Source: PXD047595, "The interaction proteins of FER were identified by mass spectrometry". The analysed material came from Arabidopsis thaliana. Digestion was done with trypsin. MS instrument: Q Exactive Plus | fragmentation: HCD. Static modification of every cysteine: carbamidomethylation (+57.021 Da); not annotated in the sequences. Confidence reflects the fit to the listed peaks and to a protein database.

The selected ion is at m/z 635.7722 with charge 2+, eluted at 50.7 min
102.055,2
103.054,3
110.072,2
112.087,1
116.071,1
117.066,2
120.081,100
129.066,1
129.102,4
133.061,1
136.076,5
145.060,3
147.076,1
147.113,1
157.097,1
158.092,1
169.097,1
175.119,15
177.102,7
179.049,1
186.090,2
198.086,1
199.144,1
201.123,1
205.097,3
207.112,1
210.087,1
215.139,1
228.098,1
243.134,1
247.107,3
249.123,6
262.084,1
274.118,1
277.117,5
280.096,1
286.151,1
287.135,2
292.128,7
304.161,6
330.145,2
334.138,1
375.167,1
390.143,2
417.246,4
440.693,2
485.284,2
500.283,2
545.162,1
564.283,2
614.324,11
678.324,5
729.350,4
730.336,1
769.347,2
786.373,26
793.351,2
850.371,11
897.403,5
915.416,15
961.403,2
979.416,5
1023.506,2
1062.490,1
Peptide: SGFEGDNM(ox)IER (99%)
Molecular formula: C51H79N15O21S
Precursor mass error: +0.2 ppm
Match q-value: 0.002
Observed mass: 1269.530 Da
Peptide ends: one end was not made by the enzyme
Interpreted peaks:
  175.119 y1
  304.161 y2
  417.246 y3
  564.283 y4
  678.324 y5
  793.351 y6
  850.371 y7
  979.416 y8
  145.060 b2
  292.128 b3
  158.092 y1-NH3
  286.151 y2-H2O
  287.135 y2-NH3
  500.283 y4-CH4SO
  614.324 y5-CH4SO
  729.350 y6-CH4SO
  786.373 y7-CH4SO
  915.416 y8-CH4SO
  961.403 y8-H2O
  1062.490 y9-CH4SO
  274.118 b3-H2O
  117.066 a2
  177.102 GF-CO internal
  205.097 GF internal
  215.139 IE-CO internal
  243.134 IE internal
  249.123 FE-CO internal
  262.084 NM(ox) internal
  277.117 FE internal
  334.138 GFE internal
  375.167 NM(ox)I internal
  102.055 imm(E)
  112.087 imm(R-NH3)
  120.081 imm(F)